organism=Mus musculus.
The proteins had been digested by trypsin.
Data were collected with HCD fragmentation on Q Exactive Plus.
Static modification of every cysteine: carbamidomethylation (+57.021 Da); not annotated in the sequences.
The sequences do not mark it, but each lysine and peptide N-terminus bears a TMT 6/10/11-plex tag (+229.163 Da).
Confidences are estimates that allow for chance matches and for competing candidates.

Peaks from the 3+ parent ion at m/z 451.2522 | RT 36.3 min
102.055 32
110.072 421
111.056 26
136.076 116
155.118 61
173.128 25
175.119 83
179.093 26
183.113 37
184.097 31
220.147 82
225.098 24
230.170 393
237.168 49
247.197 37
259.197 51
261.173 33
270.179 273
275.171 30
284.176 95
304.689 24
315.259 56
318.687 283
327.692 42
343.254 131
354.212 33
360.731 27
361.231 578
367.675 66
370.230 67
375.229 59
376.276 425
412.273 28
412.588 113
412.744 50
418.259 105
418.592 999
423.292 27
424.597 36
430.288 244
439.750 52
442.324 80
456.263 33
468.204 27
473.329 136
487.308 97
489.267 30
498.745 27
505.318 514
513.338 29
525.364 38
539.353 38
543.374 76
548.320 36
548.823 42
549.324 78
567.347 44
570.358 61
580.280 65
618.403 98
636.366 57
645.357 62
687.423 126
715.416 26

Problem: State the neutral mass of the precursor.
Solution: From (m/z − 1.00728) × 3 we get 1350.735 Da.

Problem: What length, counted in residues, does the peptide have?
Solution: Peptide length = 7 residues.

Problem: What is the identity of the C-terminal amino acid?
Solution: Lysine (K)

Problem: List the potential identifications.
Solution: LSHS[Phospho]IEK
Probability: 99%
Close rivals: none

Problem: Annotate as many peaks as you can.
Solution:
376.28 → y1
505.32 → y2
618.40 → y3
343.25 → b1
430.29 → b2
567.35 → b3
284.18 → b3^2+
367.68 → b4^2+
487.31 → y2-H2O
687.42 → y4-H3PO4
412.74 → y5-H3PO4^2+
456.26 → y6-H3PO4^2+
412.27 → b2-H2O
275.17 → b3-H2O^2+
636.37 → b4-H3PO4
318.69 → b4-H3PO4^2+
375.23 → b5-H3PO4^2+
439.75 → b6-H3PO4^2+
315.26 → a1
539.35 → a3
418.59 → parent-H3PO4^3+
225.10 → int(SH)
102.06 → imm E
110.07 → imm H
230.17 → whole tag

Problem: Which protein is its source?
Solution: Retinol dehydrogenase 7 (Rdh7, O88451), residues 218 to 224.

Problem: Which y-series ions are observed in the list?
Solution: y1, y2 and y3.